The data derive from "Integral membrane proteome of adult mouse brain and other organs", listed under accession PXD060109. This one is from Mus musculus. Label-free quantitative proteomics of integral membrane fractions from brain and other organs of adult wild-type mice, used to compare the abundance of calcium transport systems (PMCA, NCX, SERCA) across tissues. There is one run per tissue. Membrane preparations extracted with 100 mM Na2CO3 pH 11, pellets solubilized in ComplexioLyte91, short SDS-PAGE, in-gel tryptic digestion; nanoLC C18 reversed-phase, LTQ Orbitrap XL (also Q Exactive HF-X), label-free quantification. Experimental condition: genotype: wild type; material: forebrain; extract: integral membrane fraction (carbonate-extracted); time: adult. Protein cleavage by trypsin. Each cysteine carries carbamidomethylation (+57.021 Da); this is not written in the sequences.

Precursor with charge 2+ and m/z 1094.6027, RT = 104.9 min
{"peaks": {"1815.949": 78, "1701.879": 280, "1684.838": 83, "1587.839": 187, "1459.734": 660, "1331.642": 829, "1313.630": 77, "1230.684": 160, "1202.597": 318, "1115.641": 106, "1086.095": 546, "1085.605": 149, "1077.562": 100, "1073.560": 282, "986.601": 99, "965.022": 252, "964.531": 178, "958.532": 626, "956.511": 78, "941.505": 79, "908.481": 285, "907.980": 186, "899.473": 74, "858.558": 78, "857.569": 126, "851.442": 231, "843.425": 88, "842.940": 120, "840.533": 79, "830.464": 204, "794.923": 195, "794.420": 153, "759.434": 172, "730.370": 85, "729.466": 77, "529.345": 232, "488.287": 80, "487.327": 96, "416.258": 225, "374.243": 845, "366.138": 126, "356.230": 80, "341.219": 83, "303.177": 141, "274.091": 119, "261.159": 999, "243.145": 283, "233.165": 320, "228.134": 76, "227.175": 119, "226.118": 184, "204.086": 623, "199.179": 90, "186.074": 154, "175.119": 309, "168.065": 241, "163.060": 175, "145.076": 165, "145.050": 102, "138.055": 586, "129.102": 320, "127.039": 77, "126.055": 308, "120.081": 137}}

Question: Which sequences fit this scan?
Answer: FLLINKKEEDQATEILQR (almost certain)

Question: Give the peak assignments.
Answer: 175.119 y1, 303.177 y2, 416.258 y3, 529.345 y4, 759.434 y6, 830.464 y7, 958.532 y8, 1073.560 y9, 1202.597 y10, 1331.642 y11, 1459.734 y12, 730.370 y12++, 1587.839 y13, 794.420 y13++, 1701.879 y14, 851.442 y14++, 907.980 y15++, 964.531 y16++, 261.159 b2, 374.243 b3, 487.327 b4, 729.466 b6, 857.569 b7, 986.601 b8, 1115.641 b9, 1230.684 b10, 941.505 y8-NH3, 1313.630 y11-H2O, 1684.838 y14-NH3, 899.473 y15-NH3++, 243.145 b2-H2O, 356.230 b3-H2O, 840.533 b7-NH3, 233.165 a2, 1085.605 precursor-H2O++, 1086.095 precursor-NH3++, 199.179 int LL-CO, 227.175 int LL, 228.134 int IN, 341.219 int LIN, 120.081 imm F, 794.923 y13++ 13C, 908.481 y15++ 13C